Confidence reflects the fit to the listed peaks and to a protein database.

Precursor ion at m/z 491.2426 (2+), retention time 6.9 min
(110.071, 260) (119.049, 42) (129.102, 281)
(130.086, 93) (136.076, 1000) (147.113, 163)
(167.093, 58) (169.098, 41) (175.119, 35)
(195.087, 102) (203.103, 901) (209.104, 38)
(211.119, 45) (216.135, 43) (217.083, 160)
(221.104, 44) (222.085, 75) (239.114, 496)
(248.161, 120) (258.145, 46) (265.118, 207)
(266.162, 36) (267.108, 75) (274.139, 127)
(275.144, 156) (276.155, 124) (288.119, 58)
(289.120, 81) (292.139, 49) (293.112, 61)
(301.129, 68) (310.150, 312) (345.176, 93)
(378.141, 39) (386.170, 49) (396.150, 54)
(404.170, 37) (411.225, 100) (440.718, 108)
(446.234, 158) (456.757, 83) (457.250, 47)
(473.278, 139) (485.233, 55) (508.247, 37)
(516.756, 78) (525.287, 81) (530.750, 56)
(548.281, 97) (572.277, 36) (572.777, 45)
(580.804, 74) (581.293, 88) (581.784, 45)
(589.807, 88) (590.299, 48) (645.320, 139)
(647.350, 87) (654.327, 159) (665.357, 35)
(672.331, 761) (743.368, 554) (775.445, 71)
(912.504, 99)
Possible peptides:
- THAPEPSSR (almost certain)
Modifications: none; Calculated monoisotopic mass: 980.4676 Da; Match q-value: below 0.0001; Protein match: Uncharacterized protein (Amuc_1787, B2UMP9); Species: Akkermansia muciniphila; Measured neutral mass: 980.471 Da
Fragment ions: immonium H 110.071, y(1) 175.119, a(2) 211.119, b(2)-18 221.104, b(2) 239.114, b(3)-18 292.139, b(3) 310.150, y(8)(2+) 440.718, y(4) 446.234, y(6) 672.331, y(7) 743.368

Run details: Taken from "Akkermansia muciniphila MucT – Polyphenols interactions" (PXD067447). Sample organism: Akkermansia muciniphila ATCC BAA-835. Conditions of this sample: strain: MucT (ATCC BAA-835); material: cells; medium: basal medium; treatment: vehicle control; time: 12 h. Digestion of the proteins employed trypsin. The peptide ions were fragmented by HCD; the mass spectrometer was Orbitrap Exploris 480.